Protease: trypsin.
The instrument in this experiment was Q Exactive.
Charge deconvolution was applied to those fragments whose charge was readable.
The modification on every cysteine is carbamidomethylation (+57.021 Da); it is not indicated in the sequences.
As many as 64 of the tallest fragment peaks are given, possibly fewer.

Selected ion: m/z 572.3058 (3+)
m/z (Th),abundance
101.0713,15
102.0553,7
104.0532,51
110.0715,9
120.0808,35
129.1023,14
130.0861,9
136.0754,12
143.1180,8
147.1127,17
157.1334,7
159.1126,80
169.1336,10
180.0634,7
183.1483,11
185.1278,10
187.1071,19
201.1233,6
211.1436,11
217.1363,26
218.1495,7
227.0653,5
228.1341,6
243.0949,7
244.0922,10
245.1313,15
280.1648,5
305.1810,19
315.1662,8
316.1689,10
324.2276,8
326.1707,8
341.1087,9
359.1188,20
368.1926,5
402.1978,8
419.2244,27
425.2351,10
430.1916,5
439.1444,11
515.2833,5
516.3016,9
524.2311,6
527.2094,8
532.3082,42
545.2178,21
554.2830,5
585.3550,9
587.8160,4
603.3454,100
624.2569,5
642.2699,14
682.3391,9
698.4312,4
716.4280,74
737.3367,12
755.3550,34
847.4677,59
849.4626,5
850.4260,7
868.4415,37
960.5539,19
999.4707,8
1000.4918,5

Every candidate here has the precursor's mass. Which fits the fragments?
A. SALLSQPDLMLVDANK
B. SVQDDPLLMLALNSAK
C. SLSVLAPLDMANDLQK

The answer is B. b and y ion matches: 1 for A, 17 for B and 2 for C.

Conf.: 0.99
Assignments: 147.1127 (y1+ +K) | 218.1495 (y2+ +A) | 305.1810 (y3+ +S) | 419.2244 (y4+ +N) | 532.3082 (y5+ +L) | 603.3454 (y6+ +A) | 716.4280 (y7+ +L) | 847.4677 (y8+ +M) | 960.5539 (y9+ +L) | 187.1071 (b2+ +SV) | 315.1662 (b3+ +Q) | 430.1916 (b4+ +D) | 545.2178 (b5+ +D) | 642.2699 (b6+ +P) | 755.3550 (b7+ +L) | 868.4415 (b8+ +L) | 999.4707 (b9+ +M) | 129.1023 (y1-H2O+) | 130.0861 (y1-NH3+) | 201.1233 (y2-NH3+) | 402.1978 (y4-NH3+) | 515.2833 (y5-NH3+) | 527.2094 (b5-H2O+) | 624.2569 (b6-H2O+) | 737.3367 (b7-H2O+) | 850.4260 (b8-H2O+) | 159.1126 (a2+) | 157.1334 (LA-CO internal) | 183.1483 (PL-CO internal) | 185.1278 (LA internal) | 211.1436 (PL internal) | 217.1363 (LM-CO internal) | 228.1341 (VQ internal) | 244.0922 (QD internal) | 245.1313 (LM internal) | 316.1689 (MLA internal) | 324.2276 (PLL internal) | 326.1707 (DPL internal) | 359.1188 (QDD internal) | 101.0713 (imm Q) | 104.0532 (imm M)